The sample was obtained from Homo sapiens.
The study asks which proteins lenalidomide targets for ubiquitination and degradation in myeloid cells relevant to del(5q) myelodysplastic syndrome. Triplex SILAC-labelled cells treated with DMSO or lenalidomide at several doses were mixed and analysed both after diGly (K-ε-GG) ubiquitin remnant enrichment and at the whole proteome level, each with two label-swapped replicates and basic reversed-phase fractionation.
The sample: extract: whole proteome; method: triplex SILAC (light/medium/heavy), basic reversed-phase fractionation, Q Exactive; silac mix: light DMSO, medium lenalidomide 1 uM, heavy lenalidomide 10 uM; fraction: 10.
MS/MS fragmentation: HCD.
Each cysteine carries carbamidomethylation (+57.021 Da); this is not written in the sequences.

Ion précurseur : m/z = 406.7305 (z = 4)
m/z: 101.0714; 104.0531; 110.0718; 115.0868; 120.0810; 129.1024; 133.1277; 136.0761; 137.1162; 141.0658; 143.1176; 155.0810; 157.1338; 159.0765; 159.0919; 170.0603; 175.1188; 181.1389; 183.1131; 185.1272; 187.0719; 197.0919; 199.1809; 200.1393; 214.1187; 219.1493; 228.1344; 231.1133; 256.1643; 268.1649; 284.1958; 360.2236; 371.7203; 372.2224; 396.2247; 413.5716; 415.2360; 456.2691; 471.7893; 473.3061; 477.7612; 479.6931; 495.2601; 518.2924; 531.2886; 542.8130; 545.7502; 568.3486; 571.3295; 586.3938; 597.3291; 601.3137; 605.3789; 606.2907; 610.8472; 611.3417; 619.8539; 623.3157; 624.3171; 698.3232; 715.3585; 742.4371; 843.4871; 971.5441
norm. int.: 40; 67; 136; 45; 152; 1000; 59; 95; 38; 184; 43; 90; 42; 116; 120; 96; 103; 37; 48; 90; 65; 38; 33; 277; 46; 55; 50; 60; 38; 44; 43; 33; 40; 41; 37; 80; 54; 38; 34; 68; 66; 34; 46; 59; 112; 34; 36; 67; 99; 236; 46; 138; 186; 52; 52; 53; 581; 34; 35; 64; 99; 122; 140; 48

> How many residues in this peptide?
15 residues.

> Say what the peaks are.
{"y1+ +R": 175.1188, "y5+": 605.3789, "y6+ +H": 742.4371, "y6++": 371.7203, "y7+ +T": 843.4871, "y8+ +Q": 971.5441, "y9++ +L": 542.8130, "y10++ +G": 571.3295, "y11++ +P": 619.8539, "y11+++": 413.5716, "y12+++ +K": 456.2691, "y14+++ +DA": 518.2924, "b2+ +AD": 187.0719, "y8-NH3++": 477.7612, "y11-H2O++": 610.8472, "y11-NH3++": 611.3417, "a2+": 159.0765, "internal PGL": 268.1649, "internal PGLQ": 396.2247, "imm(Q)": 101.0714, "imm(H)": 110.0718, "imm(F)": 120.0810}

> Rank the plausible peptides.
#1 ADAKPGLQTHGFIIR (0.99)

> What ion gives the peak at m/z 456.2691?
m/z 456.2691 is identified as y12+++, representing the last 12 residues (KPGLQTHGFIIR), charge 3+.

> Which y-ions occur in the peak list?
y1, y5, y6, y7, y8, y9, y10, y11, y12 and y14.

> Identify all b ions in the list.
b2.